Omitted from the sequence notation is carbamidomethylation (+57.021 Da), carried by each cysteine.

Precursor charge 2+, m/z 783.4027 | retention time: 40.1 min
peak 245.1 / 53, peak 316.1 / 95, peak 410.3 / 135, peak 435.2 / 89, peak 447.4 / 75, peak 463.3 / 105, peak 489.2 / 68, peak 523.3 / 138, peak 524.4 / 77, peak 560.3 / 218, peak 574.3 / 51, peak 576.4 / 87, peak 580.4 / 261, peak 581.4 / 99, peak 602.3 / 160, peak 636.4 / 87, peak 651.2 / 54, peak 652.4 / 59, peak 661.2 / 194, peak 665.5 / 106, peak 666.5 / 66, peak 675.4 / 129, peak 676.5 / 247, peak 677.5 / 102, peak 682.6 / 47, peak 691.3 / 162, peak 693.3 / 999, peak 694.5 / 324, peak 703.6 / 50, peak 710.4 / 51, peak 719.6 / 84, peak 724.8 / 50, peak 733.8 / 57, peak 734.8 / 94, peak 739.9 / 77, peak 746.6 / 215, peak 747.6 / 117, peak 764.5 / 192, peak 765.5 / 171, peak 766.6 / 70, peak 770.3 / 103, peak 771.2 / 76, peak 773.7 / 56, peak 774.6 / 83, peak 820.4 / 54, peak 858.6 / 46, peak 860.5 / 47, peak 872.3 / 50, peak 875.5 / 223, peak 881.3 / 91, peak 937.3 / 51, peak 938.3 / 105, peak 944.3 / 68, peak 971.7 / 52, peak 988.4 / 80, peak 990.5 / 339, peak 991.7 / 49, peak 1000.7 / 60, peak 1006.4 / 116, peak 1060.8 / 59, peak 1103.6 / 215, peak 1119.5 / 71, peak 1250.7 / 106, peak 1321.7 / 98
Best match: PFAFIDEADISGRK
Assignment confidence: 99%
Not ruled out: n/a
Chemical formula: C71H108N18O22
Precursor error: +1.5 ppm
Matched intensity: 37%
Bonds covered: 10 of 13
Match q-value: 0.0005
Protein's organism: Bacillus subtilis
Residues whose order the peaks leave open: P1-F2, S11-R13
Annotation:
peak 245.1 / 53 <b2>, peak 316.1 / 95 <b3>, peak 410.3 / 135 <unknown>, peak 435.2 / 89 <a4>, peak 447.4 / 75 <y4>, peak 463.3 / 105 <b4>, peak 489.2 / 68 <unknown>, peak 523.3 / 138 <unknown>, peak 524.4 / 77 <unknown>, peak 560.3 / 218 <y5>, peak 574.3 / 51 <unknown>, peak 576.4 / 87 <b5>, peak 580.4 / 261 <unknown>, peak 581.4 / 99 <unknown>, peak 602.3 / 160 <unknown>, peak 636.4 / 87 <unknown>, peak 651.2 / 54 <unknown>, peak 652.4 / 59 <y12-H2O^2>, peak 661.2 / 194 <unknown>, peak 665.5 / 106 <unknown>, peak 666.5 / 66 <unknown>, peak 675.4 / 129 <y6>, peak 676.5 / 247 <unknown>, peak 677.5 / 102 <unknown>, peak 682.6 / 47 <unknown>, peak 691.3 / 162 <b6>, peak 693.3 / 999 <unknown>, peak 694.5 / 324 <unknown>, peak 703.6 / 50 <unknown>, peak 710.4 / 51 <b13^2>, peak 719.6 / 84 <unknown>, peak 724.8 / 50 <unknown>, peak 733.8 / 57 <unknown>, peak 734.8 / 94 <unknown>, peak 739.9 / 77 <unknown>, peak 746.6 / 215 <y7>, peak 747.6 / 117 <y7 isotope>, peak 764.5 / 192 <unknown>, peak 765.5 / 171 <unknown>, peak 766.6 / 70 <unknown>, peak 770.3 / 103 <unknown>, peak 771.2 / 76 <unknown>, peak 773.7 / 56 <unknown>, peak 774.6 / 83 <precursor-H2O^2>, peak 820.4 / 54 <b7>, peak 858.6 / 46 <y8-NH3>, peak 860.5 / 47 <unknown>, peak 872.3 / 50 <unknown>, peak 875.5 / 223 <y8>, peak 881.3 / 91 <unknown>, peak 937.3 / 51 <unknown>, peak 938.3 / 105 <unknown>, peak 944.3 / 68 <unknown>, peak 971.7 / 52 <unknown>, peak 988.4 / 80 <b9-H2O>, peak 990.5 / 339 <y9>, peak 991.7 / 49 <unknown>, peak 1000.7 / 60 <unknown>, peak 1006.4 / 116 <b9>, peak 1060.8 / 59 <unknown>, peak 1103.6 / 215 <y10>, peak 1119.5 / 71 <b10>, peak 1250.7 / 106 <y11>, peak 1321.7 / 98 <y12>

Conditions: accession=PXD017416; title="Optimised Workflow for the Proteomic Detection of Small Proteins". Taxonomy: Bacillus subtilis subsp. subtilis str. 168. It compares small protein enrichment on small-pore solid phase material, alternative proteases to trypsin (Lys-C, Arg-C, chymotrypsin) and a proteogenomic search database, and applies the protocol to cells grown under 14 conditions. Sample details: strain: 168 trp+; material: cells (intracellular proteins); extract: Lys-C digest; method: LTQ Orbitrap Elite, CID. Proteins were digested with trypsin. Frag. method: CID. MS2 resolution: low (0.5 m/z tolerance).